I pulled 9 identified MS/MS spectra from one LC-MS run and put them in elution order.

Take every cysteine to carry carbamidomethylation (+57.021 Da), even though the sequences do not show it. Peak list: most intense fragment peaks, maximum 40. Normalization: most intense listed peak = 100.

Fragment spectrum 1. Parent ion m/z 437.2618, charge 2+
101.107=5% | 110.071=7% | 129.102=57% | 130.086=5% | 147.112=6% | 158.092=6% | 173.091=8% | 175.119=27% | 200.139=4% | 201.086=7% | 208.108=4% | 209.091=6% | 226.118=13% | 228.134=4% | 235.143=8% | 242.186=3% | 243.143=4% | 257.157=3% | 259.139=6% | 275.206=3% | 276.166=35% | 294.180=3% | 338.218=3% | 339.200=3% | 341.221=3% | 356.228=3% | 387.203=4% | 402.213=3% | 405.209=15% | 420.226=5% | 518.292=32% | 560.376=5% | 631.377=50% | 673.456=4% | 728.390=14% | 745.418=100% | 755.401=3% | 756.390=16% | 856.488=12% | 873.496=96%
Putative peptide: KNLLETR 0.99
Fragment matches:
101.107=5% <a1> | 110.071=7% <unknown> | 129.102=57% <unknown> | 130.086=5% <unknown> | 147.112=6% <unknown> | 158.092=6% <y1-NH3> | 173.091=8% <unknown> | 175.119=27% <y1> | 200.139=4% <int. NL-CO> | 201.086=7% <unknown> | 208.108=4% <unknown> | 209.091=6% <unknown> | 226.118=13% <b2-NH3> | 228.134=4% <int. NL> | 235.143=8% <unknown> | 242.186=3% <unknown> | 243.143=4% <b2> | 257.157=3% <unknown> | 259.139=6% <y2-NH3> | 275.206=3% <unknown> | 276.166=35% <y2> | 294.180=3% <unknown> | 338.218=3% <b3-H2O> | 339.200=3% <b3-NH3> | 341.221=3% <int. NLL> | 356.228=3% <b3> | 387.203=4% <unknown> | 402.213=3% <unknown> | 405.209=15% <y3> | 420.226=5% <unknown> | 518.292=32% <y4> | 560.376=5% <unknown> | 631.377=50% <y5> | 673.456=4% <unknown> | 728.390=14% <y6-NH3> | 745.418=100% <y6> | 755.401=3% <unknown> | 756.390=16% <unknown> | 856.488=12% <unknown> | 873.496=96% <unknown>

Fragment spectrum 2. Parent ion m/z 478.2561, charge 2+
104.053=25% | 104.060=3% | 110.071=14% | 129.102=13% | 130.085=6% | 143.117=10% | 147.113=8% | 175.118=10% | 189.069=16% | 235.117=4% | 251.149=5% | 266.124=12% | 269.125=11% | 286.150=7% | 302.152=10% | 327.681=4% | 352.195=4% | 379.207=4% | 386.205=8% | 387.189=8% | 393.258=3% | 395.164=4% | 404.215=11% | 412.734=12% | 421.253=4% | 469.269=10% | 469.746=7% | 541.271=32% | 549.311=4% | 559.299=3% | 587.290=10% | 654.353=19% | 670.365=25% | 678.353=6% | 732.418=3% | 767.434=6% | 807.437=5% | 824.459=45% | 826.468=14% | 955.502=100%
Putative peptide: MGLLHQEK 0.99
Fragment matches:
104.053=25% <Imm-M> | 104.060=3% <unknown> | 110.071=14% <Imm-H> | 129.102=13% <y1-H2O> | 130.085=6% <y1-NH3> | 143.117=10% <unknown> | 147.113=8% <y1> | 175.118=10% <unknown> | 189.069=16% <b2> | 235.117=4% <unknown> | 251.149=5% <int. LH> | 266.124=12% <int. HQ> | 269.125=11% <unknown> | 286.150=7% <unknown> | 302.152=10% <b3> | 327.681=4% <y5^2> | 352.195=4% <unknown> | 379.207=4% <int. LHQ> | 386.205=8% <y3-H2O> | 387.189=8% <y3-NH3> | 393.258=3% <unknown> | 395.164=4% <int. HQE> | 404.215=11% <y3> | 412.734=12% <y7^2> | 421.253=4% <int. GLLH> | 469.269=10% <unknown> | 469.746=7% <unknown> | 541.271=32% <y4> | 549.311=4% <unknown> | 559.299=3% <unknown> | 587.290=10% <unknown> | 654.353=19% <y5> | 670.365=25% <unknown> | 678.353=6% <unknown> | 732.418=3% <unknown> | 767.434=6% <y6> | 807.437=5% <y7-NH3> | 824.459=45% <y7> | 826.468=14% <unknown> | 955.502=100% <precursor>

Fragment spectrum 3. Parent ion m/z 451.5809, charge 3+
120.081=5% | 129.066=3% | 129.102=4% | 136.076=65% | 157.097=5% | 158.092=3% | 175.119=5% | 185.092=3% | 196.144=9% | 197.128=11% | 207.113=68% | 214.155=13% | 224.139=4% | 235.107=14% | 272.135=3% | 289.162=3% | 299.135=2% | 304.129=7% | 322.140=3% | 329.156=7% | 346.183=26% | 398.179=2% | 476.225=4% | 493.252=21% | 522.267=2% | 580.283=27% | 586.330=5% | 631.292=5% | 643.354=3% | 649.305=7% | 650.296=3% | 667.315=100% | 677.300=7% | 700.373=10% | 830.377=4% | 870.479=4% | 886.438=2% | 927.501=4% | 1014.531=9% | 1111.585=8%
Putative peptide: QLPSGGLNGRPEK 0.90
Fragment matches:
120.081=5% <unknown> | 129.066=3% <unknown> | 129.102=4% <y1-H2O> | 136.076=65% <unknown> | 157.097=5% <unknown> | 158.092=3% <unknown> | 175.119=5% <unknown> | 185.092=3% <unknown> | 196.144=9% <unknown> | 197.128=11% <unknown> | 207.113=68% <unknown> | 214.155=13% <a2> | 224.139=4% <b2-H2O> | 235.107=14% <unknown> | 272.135=3% <unknown> | 289.162=3% <unknown> | 299.135=2% <unknown> | 304.129=7% <unknown> | 322.140=3% <unknown> | 329.156=7% <unknown> | 346.183=26% <unknown> | 398.179=2% <unknown> | 476.225=4% <unknown> | 493.252=21% <unknown> | 522.267=2% <b6-H2O> | 580.283=27% <unknown> | 586.330=5% <y5> | 631.292=5% <unknown> | 643.354=3% <unknown> | 649.305=7% <unknown> | 650.296=3% <unknown> | 667.315=100% <unknown> | 677.300=7% <unknown> | 700.373=10% <y6> | 830.377=4% <unknown> | 870.479=4% <y8> | 886.438=2% <unknown> | 927.501=4% <y9> | 1014.531=9% <y10> | 1111.585=8% <y11>

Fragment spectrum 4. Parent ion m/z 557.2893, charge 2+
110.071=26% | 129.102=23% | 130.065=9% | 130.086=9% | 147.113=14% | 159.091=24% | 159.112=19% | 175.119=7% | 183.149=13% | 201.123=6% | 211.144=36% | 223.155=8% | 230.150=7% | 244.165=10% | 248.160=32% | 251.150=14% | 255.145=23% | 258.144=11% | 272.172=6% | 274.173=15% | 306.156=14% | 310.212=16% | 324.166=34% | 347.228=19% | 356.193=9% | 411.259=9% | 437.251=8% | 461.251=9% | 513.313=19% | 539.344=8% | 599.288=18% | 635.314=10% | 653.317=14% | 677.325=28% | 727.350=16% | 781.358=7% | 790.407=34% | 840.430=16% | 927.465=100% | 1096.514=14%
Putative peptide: SVHLSEWQK 0.99
Fragment matches:
110.071=26% <Imm-H> | 129.102=23% <y1-H2O> | 130.065=9% <unknown> | 130.086=9% <y1-NH3> | 147.113=14% <y1> | 159.091=24% <Imm-W> | 159.112=19% <a2> | 175.119=7% <unknown> | 183.149=13% <unknown> | 201.123=6% <int. LS> | 211.144=36% <unknown> | 223.155=8% <int. HL-CO> | 230.150=7% <unknown> | 244.165=10% <unknown> | 248.160=32% <unknown> | 251.150=14% <int. HL> | 255.145=23% <unknown> | 258.144=11% <y2-NH3> | 272.172=6% <unknown> | 274.173=15% <unknown> | 306.156=14% <b3-H2O> | 310.212=16% <unknown> | 324.166=34% <b3> | 347.228=19% <unknown> | 356.193=9% <unknown> | 411.259=9% <unknown> | 437.251=8% <b4> | 461.251=9% <y3> | 513.313=19% <unknown> | 539.344=8% <unknown> | 599.288=18% <unknown> | 635.314=10% <b6-H2O> | 653.317=14% <b6> | 677.325=28% <y5> | 727.350=16% <unknown> | 781.358=7% <unknown> | 790.407=34% <y6> | 840.430=16% <unknown> | 927.465=100% <y7> | 1096.514=14% <unknown>

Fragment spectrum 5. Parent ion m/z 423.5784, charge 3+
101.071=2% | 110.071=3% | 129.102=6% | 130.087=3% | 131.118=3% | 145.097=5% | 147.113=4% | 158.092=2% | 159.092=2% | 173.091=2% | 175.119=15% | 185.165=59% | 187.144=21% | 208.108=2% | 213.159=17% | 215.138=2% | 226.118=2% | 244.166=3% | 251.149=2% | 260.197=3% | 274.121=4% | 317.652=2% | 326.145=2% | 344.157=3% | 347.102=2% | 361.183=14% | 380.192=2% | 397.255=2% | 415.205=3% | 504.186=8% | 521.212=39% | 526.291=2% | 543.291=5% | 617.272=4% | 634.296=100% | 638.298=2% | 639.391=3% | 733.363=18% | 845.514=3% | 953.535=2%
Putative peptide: TLTADKLEHLK 0.90
Fragment matches:
101.071=2% <unknown> | 110.071=3% <Imm-H> | 129.102=6% <y1-H2O> | 130.087=3% <y1-NH3> | 131.118=3% <unknown> | 145.097=5% <unknown> | 147.113=4% <y1> | 158.092=2% <unknown> | 159.092=2% <unknown> | 173.091=2% <unknown> | 175.119=15% <unknown> | 185.165=59% <unknown> | 187.144=21% <a2> | 208.108=2% <unknown> | 213.159=17% <unknown> | 215.138=2% <b2> | 226.118=2% <unknown> | 244.166=3% <unknown> | 251.149=2% <unknown> | 260.197=3% <y2> | 274.121=4% <unknown> | 317.652=2% <unknown> | 326.145=2% <unknown> | 344.157=3% <unknown> | 347.102=2% <unknown> | 361.183=14% <unknown> | 380.192=2% <unknown> | 397.255=2% <y3> | 415.205=3% <unknown> | 504.186=8% <unknown> | 521.212=39% <unknown> | 526.291=2% <unknown> | 543.291=5% <unknown> | 617.272=4% <unknown> | 634.296=100% <unknown> | 638.298=2% <unknown> | 639.391=3% <unknown> | 733.363=18% <unknown> | 845.514=3% <unknown> | 953.535=2% <y8>
Probably co-isolated: LVLCGER (2+, m/z 423.73): 175.119 y1; 213.159 b2; 361.183 y3; 521.212 y4; 634.296 y5; 733.363 y6

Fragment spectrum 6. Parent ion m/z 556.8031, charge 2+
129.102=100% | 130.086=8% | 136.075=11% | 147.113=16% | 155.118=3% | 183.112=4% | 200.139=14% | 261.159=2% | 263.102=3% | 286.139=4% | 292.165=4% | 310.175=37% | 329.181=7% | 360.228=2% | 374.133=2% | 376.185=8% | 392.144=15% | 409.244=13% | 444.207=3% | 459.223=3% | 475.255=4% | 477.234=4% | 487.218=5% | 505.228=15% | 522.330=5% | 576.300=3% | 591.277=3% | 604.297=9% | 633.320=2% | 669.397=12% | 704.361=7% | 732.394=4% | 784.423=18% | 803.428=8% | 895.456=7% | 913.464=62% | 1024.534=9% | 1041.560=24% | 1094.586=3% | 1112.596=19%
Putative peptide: AKEDFLVYK 0.99
Fragment matches:
129.102=100% <y1-H2O> | 130.086=8% <y1-NH3> | 136.075=11% <Imm-Y> | 147.113=16% <y1> | 155.118=3% <unknown> | 183.112=4% <b2-NH3> | 200.139=14% <b2> | 261.159=2% <int. FL> | 263.102=3% <int. DF> | 286.139=4% <unknown> | 292.165=4% <y2-H2O> | 310.175=37% <y2> | 329.181=7% <b3> | 360.228=2% <int. FLV> | 374.133=2% <int. EDF-H2O> | 376.185=8% <int. DFL> | 392.144=15% <int. EDF> | 409.244=13% <y3> | 444.207=3% <b4> | 459.223=3% <unknown> | 475.255=4% <int. DFLV> | 477.234=4% <unknown> | 487.218=5% <unknown> | 505.228=15% <int. EDFL> | 522.330=5% <y4> | 576.300=3% <unknown> | 591.277=3% <b5> | 604.297=9% <unknown> | 633.320=2% <unknown> | 669.397=12% <y5> | 704.361=7% <b6> | 732.394=4% <unknown> | 784.423=18% <y6> | 803.428=8% <b7> | 895.456=7% <y7-H2O> | 913.464=62% <y7> | 1024.534=9% <y8-NH3> | 1041.560=24% <y8> | 1094.586=3% <unknown> | 1112.596=19% <precursor>

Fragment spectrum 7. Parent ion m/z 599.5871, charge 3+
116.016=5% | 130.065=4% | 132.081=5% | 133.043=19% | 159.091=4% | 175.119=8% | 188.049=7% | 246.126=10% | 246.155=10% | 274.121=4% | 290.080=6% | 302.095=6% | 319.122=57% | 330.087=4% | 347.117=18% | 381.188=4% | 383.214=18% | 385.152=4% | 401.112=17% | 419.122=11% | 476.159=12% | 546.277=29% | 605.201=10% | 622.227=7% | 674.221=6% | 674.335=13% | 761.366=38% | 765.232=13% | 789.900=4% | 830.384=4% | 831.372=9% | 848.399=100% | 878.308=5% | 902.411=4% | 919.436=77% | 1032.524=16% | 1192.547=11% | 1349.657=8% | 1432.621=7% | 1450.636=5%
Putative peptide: CWEECLASSQYHAR 0.99
Fragment matches:
116.016=5% <unknown> | 130.065=4% <unknown> | 132.081=5% <unknown> | 133.043=19% <a1> | 159.091=4% <Imm-W> | 175.119=8% <y1> | 188.049=7% <unknown> | 246.126=10% <int. CL-CO> | 246.155=10% <y2> | 274.121=4% <int. CL> | 290.080=6% <int. EC> | 302.095=6% <unknown> | 319.122=57% <a2> | 330.087=4% <unknown> | 347.117=18% <b2> | 381.188=4% <y6^2> | 383.214=18% <y3> | 385.152=4% <unknown> | 401.112=17% <int. EEC-H2O> | 419.122=11% <int. EEC> | 476.159=12% <b3> | 546.277=29% <y4> | 605.201=10% <b4> | 622.227=7% <unknown> | 674.221=6% <unknown> | 674.335=13% <y5> | 761.366=38% <y6> | 765.232=13% <b5> | 789.900=4% <unknown> | 830.384=4% <y7-H2O> | 831.372=9% <y7-NH3> | 848.399=100% <y7> | 878.308=5% <b6> | 902.411=4% <y8-NH3> | 919.436=77% <y8> | 1032.524=16% <y9> | 1192.547=11% <y10> | 1349.657=8% <unknown> | 1432.621=7% <y12-H2O> | 1450.636=5% <y12>

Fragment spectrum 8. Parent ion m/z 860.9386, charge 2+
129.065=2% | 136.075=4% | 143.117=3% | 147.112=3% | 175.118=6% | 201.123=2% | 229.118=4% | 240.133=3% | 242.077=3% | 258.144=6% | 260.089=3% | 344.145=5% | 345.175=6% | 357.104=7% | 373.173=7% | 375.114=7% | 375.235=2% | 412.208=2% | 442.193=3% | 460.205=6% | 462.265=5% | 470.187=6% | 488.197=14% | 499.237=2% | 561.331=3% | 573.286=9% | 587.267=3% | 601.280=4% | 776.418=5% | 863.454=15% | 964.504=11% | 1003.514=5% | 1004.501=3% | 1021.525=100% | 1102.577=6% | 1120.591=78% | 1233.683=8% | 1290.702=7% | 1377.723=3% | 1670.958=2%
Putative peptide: LDDSGIVGTSSQVSSLR 0.99
Fragment matches:
129.065=2% <unknown> | 136.075=4% <unknown> | 143.117=3% <unknown> | 147.112=3% <unknown> | 175.118=6% <y1> | 201.123=2% <a2> | 229.118=4% <b2> | 240.133=3% <int. SGI-H2O> | 242.077=3% <int. DSG-H2O> | 258.144=6% <int. SGI> | 260.089=3% <int. DSG> | 344.145=5% <b3> | 345.175=6% <int. VGTS> | 357.104=7% <unknown> | 373.173=7% <int. DSGI> | 375.114=7% <int. DDSG> | 375.235=2% <y3> | 412.208=2% <unknown> | 442.193=3% <unknown> | 460.205=6% <a5> | 462.265=5% <y4> | 470.187=6% <b5-H2O> | 488.197=14% <b5> | 499.237=2% <unknown> | 561.331=3% <y5> | 573.286=9% <a6> | 587.267=3% <unknown> | 601.280=4% <b6> | 776.418=5% <y7> | 863.454=15% <y8> | 964.504=11% <y9> | 1003.514=5% <y10-H2O> | 1004.501=3% <y10-NH3> | 1021.525=100% <y10> | 1102.577=6% <y11-H2O> | 1120.591=78% <y11> | 1233.683=8% <y12> | 1290.702=7% <y13> | 1377.723=3% <y14> | 1670.958=2% <unknown>

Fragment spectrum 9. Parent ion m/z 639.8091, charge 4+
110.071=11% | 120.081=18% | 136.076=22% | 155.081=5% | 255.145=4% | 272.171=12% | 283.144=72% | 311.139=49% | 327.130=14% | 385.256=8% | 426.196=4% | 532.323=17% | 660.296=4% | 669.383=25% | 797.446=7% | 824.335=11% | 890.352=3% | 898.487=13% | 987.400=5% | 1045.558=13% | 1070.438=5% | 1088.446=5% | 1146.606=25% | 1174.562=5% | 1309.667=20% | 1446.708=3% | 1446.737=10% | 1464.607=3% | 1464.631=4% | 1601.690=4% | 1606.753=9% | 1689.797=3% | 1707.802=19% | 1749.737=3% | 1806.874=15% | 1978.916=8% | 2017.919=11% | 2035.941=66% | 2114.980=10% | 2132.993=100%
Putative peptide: FYIPGGDVTCHYTFTQHFIPR 0.99
Fragment matches:
110.071=11% <Imm-H> | 120.081=18% <Imm-F> | 136.076=22% <Imm-Y> | 155.081=5% <int. PG> | 255.145=4% <y2-NH3> | 272.171=12% <y2> | 283.144=72% <a2> | 311.139=49% <b2> | 327.130=14% <int. PGGD> | 385.256=8% <y3> | 426.196=4% <int. PGGDV> | 532.323=17% <y4> | 660.296=4% <unknown> | 669.383=25% <y5> | 797.446=7% <y6> | 824.335=11% <unknown> | 890.352=3% <unknown> | 898.487=13% <y7> | 987.400=5% <unknown> | 1045.558=13% <y8> | 1070.438=5% <unknown> | 1088.446=5% <unknown> | 1146.606=25% <y9> | 1174.562=5% <unknown> | 1309.667=20% <y10> | 1446.708=3% <unknown> | 1446.737=10% <y11> | 1464.607=3% <unknown> | 1464.631=4% <unknown> | 1601.690=4% <unknown> | 1606.753=9% <y12> | 1689.797=3% <y13-H2O> | 1707.802=19% <y13> | 1749.737=3% <unknown> | 1806.874=15% <y14> | 1978.916=8% <y16> | 2017.919=11% <y17-H2O> | 2035.941=66% <y17> | 2114.980=10% <y18-H2O> | 2132.993=100% <y18>

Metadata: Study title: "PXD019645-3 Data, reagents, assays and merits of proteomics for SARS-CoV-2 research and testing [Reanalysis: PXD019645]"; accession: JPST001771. Protease for the digest: trypsin. The experiment used Orbitrap Fusion Lumos as its mass spectrometer.